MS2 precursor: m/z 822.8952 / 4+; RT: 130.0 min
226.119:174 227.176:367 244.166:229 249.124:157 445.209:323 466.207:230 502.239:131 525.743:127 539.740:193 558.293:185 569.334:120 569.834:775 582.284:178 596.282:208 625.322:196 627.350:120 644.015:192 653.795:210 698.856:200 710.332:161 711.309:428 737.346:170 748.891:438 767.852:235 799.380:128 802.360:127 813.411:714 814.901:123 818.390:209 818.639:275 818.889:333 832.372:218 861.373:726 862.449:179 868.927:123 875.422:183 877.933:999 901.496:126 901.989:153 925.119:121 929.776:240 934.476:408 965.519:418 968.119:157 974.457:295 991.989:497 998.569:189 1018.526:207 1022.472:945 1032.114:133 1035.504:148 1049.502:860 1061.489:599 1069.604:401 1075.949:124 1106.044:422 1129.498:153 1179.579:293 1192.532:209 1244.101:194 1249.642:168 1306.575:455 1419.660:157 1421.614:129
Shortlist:
#1 SK[Label:13C(6)15N(2)]YDYHEFLDDLEENEDIR[Label:13C(6)15N(4)]GQVNIYR[Label:13C(6)15N(4)] [almost certain]
Monoisotopic mass: 3287.5365 Da
Intensity explained: 60%
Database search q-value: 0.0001
Protein match: 60S ribosomal export protein NMD3 (Nmd3, Q9UB80)
Residues: 445-470
Organism: Drosophila melanogaster
Observed mass: 3287.552 Da
Fragment ions:
466.207 → b7^2
502.239 → b4
539.740 → b8^2
558.293 → y4-NH3
569.834 → y9^2
596.282 → b9^2
627.350 → y10^2
653.795 → b10^2
711.309 → b11^2
748.891 → y12^2
767.852 → b12^2
802.360 → b6
813.411 → y13^2
818.390 → prec-H2O^4
818.639 → prec-NH3^4
818.889 → prec-NH3^4 M+1
832.372 → b13^2
868.927 → y14-H2O^2
875.422 → y21^3
877.933 → y14^2
929.776 → y22^3
934.476 → y15^2
968.119 → y23^3
991.989 → y16^2
1022.472 → y24^3
1049.502 → y17^2
1075.949 → b17^2
1106.044 → y18^2
1179.579 → y19^2
1244.101 → y20^2
1306.575 → b10
1421.614 → b11

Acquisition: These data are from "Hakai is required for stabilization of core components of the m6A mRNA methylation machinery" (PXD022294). The origin of the sample is Drosophila melanogaster. Experimental condition: strain: S2R+; material: cells; silac mix: Hakai knockdown (heavy) vs lacZ control knockdown (light), forward. Enzyme: trypsin. How were the spectra acquired? On Q Exactive Plus, using HCD.